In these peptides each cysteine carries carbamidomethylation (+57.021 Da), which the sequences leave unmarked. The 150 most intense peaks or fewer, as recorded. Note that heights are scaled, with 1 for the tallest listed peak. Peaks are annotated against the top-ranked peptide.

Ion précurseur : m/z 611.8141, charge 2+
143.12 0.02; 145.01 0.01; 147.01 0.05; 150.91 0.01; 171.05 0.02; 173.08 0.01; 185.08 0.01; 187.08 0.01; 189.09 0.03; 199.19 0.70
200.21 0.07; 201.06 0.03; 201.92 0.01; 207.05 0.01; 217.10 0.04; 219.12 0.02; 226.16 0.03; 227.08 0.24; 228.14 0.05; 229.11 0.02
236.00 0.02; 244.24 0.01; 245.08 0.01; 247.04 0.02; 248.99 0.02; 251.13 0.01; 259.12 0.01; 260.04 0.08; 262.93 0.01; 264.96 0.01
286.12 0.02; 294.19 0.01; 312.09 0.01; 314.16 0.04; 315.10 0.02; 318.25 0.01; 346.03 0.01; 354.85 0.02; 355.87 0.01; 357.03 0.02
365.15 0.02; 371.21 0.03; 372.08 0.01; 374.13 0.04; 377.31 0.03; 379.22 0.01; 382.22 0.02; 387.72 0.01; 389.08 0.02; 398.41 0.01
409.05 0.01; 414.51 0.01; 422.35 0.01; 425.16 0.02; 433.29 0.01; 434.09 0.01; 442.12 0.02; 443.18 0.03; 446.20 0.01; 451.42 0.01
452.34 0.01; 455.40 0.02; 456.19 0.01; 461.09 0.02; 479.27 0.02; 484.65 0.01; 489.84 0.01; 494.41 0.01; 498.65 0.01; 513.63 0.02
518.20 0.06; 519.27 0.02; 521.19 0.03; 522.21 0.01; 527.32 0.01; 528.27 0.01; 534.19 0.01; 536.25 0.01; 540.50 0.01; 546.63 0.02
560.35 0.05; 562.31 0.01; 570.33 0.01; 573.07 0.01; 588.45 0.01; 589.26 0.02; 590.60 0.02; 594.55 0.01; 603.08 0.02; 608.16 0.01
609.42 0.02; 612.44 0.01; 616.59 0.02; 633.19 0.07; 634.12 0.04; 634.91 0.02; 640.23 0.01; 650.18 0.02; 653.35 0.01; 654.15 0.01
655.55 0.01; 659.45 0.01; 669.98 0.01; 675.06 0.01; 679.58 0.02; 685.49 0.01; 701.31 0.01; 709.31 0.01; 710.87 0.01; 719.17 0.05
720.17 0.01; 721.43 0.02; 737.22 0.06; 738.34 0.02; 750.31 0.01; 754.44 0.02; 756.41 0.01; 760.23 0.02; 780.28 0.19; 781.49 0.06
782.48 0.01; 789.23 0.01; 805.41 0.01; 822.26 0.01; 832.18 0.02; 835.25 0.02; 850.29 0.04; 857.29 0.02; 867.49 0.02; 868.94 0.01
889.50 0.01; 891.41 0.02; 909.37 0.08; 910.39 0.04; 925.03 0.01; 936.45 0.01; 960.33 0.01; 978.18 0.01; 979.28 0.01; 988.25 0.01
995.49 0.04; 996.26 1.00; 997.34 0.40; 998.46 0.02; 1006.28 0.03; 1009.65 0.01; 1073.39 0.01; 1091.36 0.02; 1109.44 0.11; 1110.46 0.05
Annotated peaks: y1 = 147.01 | a2 = 199.19 | b2 = 227.08 | y2 = 260.04 | b3 = 314.16 | y3-H2O = 371.21 | b4-H2O = 425.16 | b4 = 443.18 | y4 = 518.20 | y4 13C = 519.27 | y5 = 633.19 | y6 = 780.28 | y7-H2O = 891.41 | y7 = 909.37 | y7 13C = 910.39 | y8 = 996.26 | y8 13C = 997.34 | y9-H2O = 1091.36 | y9 = 1109.44 | y9 13C = 1110.46
Candidate peptides:
1. LLSEFDEEIK - 99%
PTMs: none | Formula: C55H87N11O20 | Monoisotopic mass: 1221.6129 Da | Mass error: +0.6 ppm | Cleavages seen: 8 of 9 | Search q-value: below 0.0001 | Protein: DNA-directed RNA polymerase subunit beta (rpoB, E8RK56) | Protein positions: 1165-1174 | Neutral mass: 1221.614 Da | Order not shown by the fragments: none

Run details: The biological source of the sample is Filifactor alocis. Experimental condition: material: cells; medium: fastidious anaerobe agar; time: 3 days; extract: tryptic digest (PreOmics iST). Enzyme: trypsin. The spectra come from Orbitrap Fusion, and fragmentation was by HCD. Fragment tolerance: 0.5 m/z.